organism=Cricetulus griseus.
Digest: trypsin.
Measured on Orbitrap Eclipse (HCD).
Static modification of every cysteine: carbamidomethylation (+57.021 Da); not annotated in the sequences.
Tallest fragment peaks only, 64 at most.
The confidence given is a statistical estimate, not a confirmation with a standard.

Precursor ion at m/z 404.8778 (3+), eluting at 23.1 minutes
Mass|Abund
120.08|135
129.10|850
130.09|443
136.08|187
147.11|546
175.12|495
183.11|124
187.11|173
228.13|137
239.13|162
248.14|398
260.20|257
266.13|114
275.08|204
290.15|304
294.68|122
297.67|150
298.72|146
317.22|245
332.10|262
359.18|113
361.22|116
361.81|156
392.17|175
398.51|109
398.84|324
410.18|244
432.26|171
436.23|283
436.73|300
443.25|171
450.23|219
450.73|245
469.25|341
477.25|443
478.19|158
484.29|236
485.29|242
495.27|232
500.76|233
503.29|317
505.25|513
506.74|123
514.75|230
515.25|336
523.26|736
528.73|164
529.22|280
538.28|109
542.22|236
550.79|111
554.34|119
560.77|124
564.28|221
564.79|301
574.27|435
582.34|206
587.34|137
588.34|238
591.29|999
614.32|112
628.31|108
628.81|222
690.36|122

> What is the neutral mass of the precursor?
It comes to 1211.612 Da, via (m/z − 1.00728) × 3.

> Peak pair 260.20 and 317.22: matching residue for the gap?
The gap amounts to 57.02; the matching residue is glycine (G) at residue mass 57.02.

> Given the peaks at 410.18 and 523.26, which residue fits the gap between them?
A difference of 113.08 is observed; it matches leucine or isoleucine (L/I), residue mass 113.08.

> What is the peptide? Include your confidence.
* AGHGSLVNCGLK, probability 99%

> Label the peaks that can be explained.
129.10 → y1-H2O
130.09 → y1-NH3
147.11 → y1
260.20 → y2
266.13 → b3
317.22 → y3
332.10 → int NCG
392.17 → b5-H2O
410.18 → b5
436.73 → y8-H2O 2+
477.25 → y4
495.27 → a6
505.25 → b6-H2O
523.26 → b6
574.27 → y5-NH3
591.29 → y5
690.36 → y6
Another precursor seems to contribute: RPSAGLQAAVSR/3 at m/z 404.90, with y1 175.12, y3 361.22, y4 432.26, b5 469.25, y5 503.29, b6 582.34